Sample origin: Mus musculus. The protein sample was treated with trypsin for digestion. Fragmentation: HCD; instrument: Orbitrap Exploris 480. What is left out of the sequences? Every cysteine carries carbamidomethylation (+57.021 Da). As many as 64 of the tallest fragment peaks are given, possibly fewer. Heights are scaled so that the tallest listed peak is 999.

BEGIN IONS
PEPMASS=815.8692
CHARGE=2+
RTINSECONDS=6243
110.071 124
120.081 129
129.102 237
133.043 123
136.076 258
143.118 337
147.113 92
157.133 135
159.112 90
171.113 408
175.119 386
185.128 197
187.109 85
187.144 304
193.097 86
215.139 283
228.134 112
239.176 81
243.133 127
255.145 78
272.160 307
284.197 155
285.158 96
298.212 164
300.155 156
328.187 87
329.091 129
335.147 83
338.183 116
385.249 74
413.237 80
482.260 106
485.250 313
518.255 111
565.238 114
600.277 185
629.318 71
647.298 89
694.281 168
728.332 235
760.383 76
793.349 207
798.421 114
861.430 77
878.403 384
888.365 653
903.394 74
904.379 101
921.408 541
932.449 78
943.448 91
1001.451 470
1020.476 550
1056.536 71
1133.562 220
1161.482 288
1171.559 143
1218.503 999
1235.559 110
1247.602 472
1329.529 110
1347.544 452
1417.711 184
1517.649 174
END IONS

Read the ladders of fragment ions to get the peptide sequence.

The precursor, m/z 815.8692 with charge state 2+, has neutral mass 1629.724 Da.

From a start of water plus a proton (19.018), the y ions read from the C-terminal end:
y1 175.119: +156.101 = R
y2 338.183: +163.064 = Y
y3 485.250: +147.067 = F
y4 600.277: +115.027 = D
y5 728.332: +128.055 = Q
y6 888.365: +160.033 = C(+57.02)
y7 1001.451: +113.086 = L/I
y8 1161.482: +160.031 = C(+57.02)
y9 1218.503: +57.021 = G
y10 1347.544: +129.041 = E
y12 1517.649: +170.105 = a gap that fits A + V, or G + L/I (order open)
Step from the final y ion to the whole peptide (MH+): 113.08 = L/I

b ions read from the N-terminal end; the starting point is a proton (1.007):
b2 171.113: +170.106 = a gap that fits A + V, or G + L/I (order open)
b3 284.197: +113.084 = L/I
b4 413.237: +129.040 = E

Between the cleavages of b 171.113 and y 1517.649, by the precursor mass: 57.02 = G

The match is the peptide IGLEGCLCQDFYR. Its calculated mass is 1629.728 Da. The steps do not tell L from I, so the letters chosen there are not shown by the ladders.

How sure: 99%
Fragment ions: Imm-F (120.081); Imm-C(cam) (133.043); Imm-Y (136.076); a2 (143.118); b2 (171.113); y1 (175.119); internal-LE (243.133); b3 (284.197); internal-GLE (300.155); y2 (338.183); b4 (413.237); y3 (485.250); y4 (600.277); y5 (728.332); y6 (888.365); y7 (1001.451); y8 (1161.482); y9 (1218.503); y10-18 (1329.529); y10 (1347.544); y12 (1517.649)
Probable co-eluting peptide: TLGINLVQVETECR, 2+, precursor 816.42. Ions: b2 (215.139); b3 (272.160); y2 (335.147); y4 (565.238); y5 (694.281); y6 (793.349); y7 (921.408); y8 (1020.476); y9 (1133.562); y10 (1247.602); y12 (1417.711)